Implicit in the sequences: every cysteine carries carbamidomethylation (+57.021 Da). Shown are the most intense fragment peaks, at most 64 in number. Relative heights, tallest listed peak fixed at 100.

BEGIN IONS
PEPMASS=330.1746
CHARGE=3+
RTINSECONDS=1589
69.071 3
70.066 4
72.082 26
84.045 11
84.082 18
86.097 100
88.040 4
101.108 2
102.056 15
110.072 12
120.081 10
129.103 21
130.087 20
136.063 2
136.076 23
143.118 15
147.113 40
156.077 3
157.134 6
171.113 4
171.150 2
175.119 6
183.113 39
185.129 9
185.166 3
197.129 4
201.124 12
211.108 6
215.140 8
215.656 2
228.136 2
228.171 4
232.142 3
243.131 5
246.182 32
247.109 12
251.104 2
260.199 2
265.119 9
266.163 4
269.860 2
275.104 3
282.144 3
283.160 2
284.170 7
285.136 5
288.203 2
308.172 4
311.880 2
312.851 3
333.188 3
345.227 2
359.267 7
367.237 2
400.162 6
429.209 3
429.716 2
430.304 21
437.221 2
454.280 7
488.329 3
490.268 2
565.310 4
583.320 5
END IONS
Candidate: LEYEGLHK (99%)
Formula: C45H69N11O14; Theoretical neutral mass: 987.5025 Da; Explained intensity: 51%; Cleavages seen: 5 of 7; Source protein: E3 ubiquitin-protein ligase MYCBP2 (MYCBP2, O75592); Residues: 4509-4516; Precursor neutral mass: 987.502 Da; Order not shown by the fragments: L1-E2, G5-L6
Peak identities: y1 +K 147.113; y2 +H 284.170; y4 +GL 454.280; y5 +E 583.320; b2 +LE 243.131; y1-H2O 129.103; y1-NH3 130.087; y2-H2O 266.163; y5-H2O 565.310; y5-H2O++ 283.160; y7-H2O++ 429.209; a2 215.140; internal-GLH 308.172; E-H2O immonium 84.045; K-NH3 immonium 84.082; L/I immonium 86.097; K immonium 101.108; E immonium 102.056; H immonium 110.072; Y immonium 136.076

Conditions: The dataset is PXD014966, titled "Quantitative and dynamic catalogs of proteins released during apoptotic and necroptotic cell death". The origin of the sample is Homo sapiens. Sample details: time: 1 h; method: label-free. Peptides were produced with trypsin as the protease. Ions fragmented via HCD.